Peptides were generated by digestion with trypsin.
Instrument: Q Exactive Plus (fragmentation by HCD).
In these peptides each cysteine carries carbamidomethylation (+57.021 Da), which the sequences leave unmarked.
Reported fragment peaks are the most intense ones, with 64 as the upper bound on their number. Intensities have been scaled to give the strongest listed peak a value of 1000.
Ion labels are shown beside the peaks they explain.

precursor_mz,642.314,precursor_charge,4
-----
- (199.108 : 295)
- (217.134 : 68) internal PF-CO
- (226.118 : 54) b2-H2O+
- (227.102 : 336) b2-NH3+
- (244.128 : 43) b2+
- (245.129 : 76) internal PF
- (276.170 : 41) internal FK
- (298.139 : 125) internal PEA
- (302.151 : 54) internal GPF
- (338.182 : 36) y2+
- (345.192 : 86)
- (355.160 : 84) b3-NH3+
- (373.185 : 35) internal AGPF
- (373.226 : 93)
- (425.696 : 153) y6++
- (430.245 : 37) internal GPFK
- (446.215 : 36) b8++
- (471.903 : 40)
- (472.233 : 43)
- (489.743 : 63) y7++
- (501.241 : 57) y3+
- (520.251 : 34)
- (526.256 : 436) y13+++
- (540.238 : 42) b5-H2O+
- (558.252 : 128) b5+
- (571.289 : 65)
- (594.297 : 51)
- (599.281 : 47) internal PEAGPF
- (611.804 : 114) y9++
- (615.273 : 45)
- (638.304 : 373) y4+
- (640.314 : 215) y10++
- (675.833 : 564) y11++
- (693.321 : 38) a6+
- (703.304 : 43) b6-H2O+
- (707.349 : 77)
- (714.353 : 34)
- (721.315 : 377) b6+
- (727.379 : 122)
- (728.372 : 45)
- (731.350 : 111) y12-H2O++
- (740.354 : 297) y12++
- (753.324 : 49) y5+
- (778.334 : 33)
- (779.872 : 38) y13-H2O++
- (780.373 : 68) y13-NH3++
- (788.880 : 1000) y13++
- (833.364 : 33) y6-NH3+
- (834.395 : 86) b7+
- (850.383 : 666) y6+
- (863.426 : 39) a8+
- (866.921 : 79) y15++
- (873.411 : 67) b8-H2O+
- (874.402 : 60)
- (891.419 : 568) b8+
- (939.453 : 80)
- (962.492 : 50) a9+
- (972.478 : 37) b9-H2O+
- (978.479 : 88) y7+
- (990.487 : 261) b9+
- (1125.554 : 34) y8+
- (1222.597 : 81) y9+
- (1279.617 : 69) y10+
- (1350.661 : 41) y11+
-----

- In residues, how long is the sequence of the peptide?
  22 residues in total.

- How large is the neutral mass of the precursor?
  Mass (neutral) 2565.227 Da, computed as (m/z − 1.00728) × 4.

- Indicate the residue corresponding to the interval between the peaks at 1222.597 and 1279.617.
  A gap of 57.020 fits glycine (G), residue mass 57.021.

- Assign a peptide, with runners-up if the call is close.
  KDQADYIGVPEAGPFKPDHYRY, near certain, 99%

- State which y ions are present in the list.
  y2, y3, y4, y5, y6, y7, y8, y9, y10, y11, y12, y13 and y15.

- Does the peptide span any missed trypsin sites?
  Total missed: 2 (after K1 and R21).

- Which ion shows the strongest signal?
  The m/z 788.880 peak is y13++, meaning the last 13 residues (PEAGPFKPDHYRY), charge 2+.

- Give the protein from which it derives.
  Adenosylhomocysteinase (ahcY, Q9ABH0), residues 442 to 463.